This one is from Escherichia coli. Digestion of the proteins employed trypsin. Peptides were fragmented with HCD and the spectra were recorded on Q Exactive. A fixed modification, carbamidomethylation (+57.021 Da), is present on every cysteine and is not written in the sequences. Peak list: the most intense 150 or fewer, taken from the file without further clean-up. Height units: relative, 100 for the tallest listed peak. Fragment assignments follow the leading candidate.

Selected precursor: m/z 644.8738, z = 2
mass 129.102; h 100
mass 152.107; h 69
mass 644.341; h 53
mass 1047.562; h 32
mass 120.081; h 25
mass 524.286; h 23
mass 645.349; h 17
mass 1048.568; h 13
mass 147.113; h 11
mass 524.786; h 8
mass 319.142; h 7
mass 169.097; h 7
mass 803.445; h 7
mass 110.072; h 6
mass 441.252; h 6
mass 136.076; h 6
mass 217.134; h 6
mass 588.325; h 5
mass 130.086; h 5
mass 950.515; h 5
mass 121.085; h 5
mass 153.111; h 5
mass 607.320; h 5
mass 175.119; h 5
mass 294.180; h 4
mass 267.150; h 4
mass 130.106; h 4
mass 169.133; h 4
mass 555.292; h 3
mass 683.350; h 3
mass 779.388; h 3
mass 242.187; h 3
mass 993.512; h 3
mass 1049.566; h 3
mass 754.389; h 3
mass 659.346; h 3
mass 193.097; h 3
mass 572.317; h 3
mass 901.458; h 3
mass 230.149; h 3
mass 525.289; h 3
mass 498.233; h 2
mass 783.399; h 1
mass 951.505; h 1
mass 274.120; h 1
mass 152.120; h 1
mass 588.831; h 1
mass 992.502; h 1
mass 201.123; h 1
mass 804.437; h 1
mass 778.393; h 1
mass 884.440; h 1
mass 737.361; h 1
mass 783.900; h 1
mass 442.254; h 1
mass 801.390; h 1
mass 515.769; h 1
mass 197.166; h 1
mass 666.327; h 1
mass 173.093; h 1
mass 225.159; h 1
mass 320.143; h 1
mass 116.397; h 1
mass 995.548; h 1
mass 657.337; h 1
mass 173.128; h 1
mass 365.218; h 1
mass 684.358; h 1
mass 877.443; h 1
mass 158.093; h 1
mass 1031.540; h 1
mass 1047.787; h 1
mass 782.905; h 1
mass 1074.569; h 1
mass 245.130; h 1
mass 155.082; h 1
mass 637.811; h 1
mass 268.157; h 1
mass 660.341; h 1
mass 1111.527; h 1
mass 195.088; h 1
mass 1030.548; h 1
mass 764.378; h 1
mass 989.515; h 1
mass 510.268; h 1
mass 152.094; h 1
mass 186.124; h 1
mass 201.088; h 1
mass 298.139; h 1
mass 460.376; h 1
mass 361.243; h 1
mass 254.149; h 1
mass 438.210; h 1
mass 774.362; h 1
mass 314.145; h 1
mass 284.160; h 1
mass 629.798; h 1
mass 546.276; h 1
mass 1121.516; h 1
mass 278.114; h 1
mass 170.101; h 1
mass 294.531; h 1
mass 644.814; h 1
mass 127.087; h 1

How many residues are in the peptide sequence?
It has 10 residues.

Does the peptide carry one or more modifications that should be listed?
Yes. Modification list: crotonylation on K5.

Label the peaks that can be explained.
immonium F at 120.081; immonium F isotope at 121.085; y1-H2O at 129.102; y1-NH3 at 130.086; y1-H2O isotope at 130.106; y1 at 147.113; b2-NH3 at 225.159; b2 at 242.187; y2 at 294.180; internal-NQA at 314.145; y3 at 365.218; internal-PFK[Crotonyl] at 441.252; internal-PFK[Crotonyl] isotope at 442.254; internal-K[Crotonyl]NQA at 510.268; y8-NH3++ at 515.769; y8++ at 524.286; y8++ isotope at 524.786; y8++ 2nd isotope at 525.289; internal-PFK[Crotonyl]N at 555.292; y5 at 607.320; internal-PFK[Crotonyl]NQ at 683.350; internal-PFK[Crotonyl]NQ isotope at 684.358; internal-PFK[Crotonyl]NQA at 754.389; y6 at 803.445; y7 at 950.515; y8 at 1047.562; y8 isotope at 1048.568; y8 2nd isotope at 1049.566

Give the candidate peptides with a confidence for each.
IKPFK[Crotonyl]NQAFK, probability 99%

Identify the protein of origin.
Alkyl hydroperoxide reductase C (ahpC, P0AE10), residues 8 to 17.

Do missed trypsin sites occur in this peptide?
It has none.

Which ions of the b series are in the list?
b2.

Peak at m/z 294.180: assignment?
The peak at m/z 294.180 comes from y2, that is, the last 2 residues (FK), charge 1+.